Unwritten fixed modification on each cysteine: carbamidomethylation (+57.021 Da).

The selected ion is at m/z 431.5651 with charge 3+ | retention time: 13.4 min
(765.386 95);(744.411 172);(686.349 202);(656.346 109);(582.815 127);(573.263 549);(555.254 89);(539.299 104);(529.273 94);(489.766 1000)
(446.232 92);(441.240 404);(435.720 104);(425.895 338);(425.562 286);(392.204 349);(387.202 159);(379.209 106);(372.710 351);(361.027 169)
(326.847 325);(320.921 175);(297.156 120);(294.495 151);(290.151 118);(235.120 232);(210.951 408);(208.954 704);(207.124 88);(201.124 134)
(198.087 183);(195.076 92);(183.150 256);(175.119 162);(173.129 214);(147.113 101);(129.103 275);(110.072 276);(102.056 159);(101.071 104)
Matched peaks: a1 (101.071), imm(H) (110.072), y1 (175.119), b2-H2O (198.087), internal PH-CO (207.124), internal PH (235.120), b3-H2O (297.156), y9³⁺ (326.847), y7²⁺ (372.710), precursor-H2O³⁺ (425.562), precursor-NH3³⁺ (425.895), y8²⁺ (441.240), y9²⁺ (489.766), y10²⁺ (539.299), y11²⁺ (582.815), y6-NH3 (656.346), y7 (744.411)
Shortlist:
1. QSVPHASASRPR (prob. 0.99)
Modified residues: none
Chemical formula: C53H89N21O17
Calculated mass: 1291.6745 Da
Precursor error: -0.8 ppm
Explained intensity: 48%
Bond coverage: 6 of 11
Order not fixed by the main ion series: A6-P11

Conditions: The material is from Homo sapiens. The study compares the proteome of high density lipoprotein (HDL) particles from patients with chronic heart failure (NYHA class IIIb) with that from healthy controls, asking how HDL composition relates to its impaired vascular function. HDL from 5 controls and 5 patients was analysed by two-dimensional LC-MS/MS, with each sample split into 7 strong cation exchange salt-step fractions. The peptide ions were fragmented by HCD.